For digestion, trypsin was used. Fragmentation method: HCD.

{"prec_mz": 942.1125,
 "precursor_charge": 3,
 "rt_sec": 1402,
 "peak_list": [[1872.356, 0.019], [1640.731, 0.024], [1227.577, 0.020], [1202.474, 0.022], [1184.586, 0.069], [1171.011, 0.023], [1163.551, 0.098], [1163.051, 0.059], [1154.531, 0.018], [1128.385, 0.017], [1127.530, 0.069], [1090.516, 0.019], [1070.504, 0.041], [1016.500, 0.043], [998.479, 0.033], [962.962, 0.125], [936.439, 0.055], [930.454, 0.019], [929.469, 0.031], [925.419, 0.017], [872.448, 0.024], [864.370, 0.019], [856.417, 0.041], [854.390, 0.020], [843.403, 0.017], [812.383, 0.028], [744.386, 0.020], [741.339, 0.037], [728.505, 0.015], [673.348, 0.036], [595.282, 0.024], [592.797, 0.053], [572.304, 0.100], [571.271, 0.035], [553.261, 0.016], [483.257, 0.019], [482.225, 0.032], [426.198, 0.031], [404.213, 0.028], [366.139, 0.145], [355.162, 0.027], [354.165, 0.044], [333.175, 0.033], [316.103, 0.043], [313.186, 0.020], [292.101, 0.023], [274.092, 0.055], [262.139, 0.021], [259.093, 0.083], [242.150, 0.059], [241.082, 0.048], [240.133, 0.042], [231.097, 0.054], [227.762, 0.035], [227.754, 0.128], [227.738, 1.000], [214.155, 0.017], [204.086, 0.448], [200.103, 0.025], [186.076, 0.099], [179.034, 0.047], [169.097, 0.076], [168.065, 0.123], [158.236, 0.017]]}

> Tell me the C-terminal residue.
It is lysine (K).

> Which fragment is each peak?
{"internal GAA": 200.103, "a2": 231.097, "internal APA": 240.133, "b2-H2O": 241.082, "b2": 259.093, "y2": 262.139, "internal LQA": 313.186, "y3": 333.175, "b3-H2O": 354.165, "internal PAAD": 355.162, "y4": 404.213, "internal PAAAD": 426.198, "b4-H2O": 482.225, "internal PAADK": 483.257, "b5-H2O": 553.261, "b5": 571.271, "y6": 572.304, "y14++": 592.797, "y7": 673.348, "y8": 744.386, "y18++": 843.403, "y10": 872.448, "y11": 929.469, "precursor-NH3+++": 936.439, "y21++": 962.962, "y22++": 998.479, "y12": 1016.500, "y24++": 1070.504, "y25++": 1127.530, "y26-NH3++": 1154.531, "y26++": 1163.051, "y26++ iso1": 1163.551, "y14": 1184.586, "b16": 1640.731}

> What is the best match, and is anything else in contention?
{"EELQANGSAPAADKEEPASGGAATPAAADK": "99%"}

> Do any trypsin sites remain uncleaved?
1, after K14.